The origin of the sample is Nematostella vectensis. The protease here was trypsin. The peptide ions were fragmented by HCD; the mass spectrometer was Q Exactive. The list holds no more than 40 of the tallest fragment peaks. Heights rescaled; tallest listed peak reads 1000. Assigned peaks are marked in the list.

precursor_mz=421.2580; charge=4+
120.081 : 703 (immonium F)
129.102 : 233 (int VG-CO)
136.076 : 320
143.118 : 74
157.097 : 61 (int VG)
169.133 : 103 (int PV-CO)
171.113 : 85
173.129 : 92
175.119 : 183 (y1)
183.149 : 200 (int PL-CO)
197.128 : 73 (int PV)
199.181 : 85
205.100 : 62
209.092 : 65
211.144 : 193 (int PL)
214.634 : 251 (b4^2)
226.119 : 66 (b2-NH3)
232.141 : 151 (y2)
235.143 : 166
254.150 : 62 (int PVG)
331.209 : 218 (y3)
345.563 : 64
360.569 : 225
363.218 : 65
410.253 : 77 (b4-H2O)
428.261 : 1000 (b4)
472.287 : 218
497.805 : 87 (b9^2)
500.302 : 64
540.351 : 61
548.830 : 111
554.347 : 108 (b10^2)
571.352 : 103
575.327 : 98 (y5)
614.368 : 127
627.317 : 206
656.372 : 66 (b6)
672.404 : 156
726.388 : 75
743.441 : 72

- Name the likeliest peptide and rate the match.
  NKKGDIKPLIFPVGR (99%)

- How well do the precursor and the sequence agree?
  The error is -0.6 ppm, given a calculated m/z of 421.2583.

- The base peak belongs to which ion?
  At m/z 428.261: b4, corresponding to the first 4 residues (NKKG), charge 1+.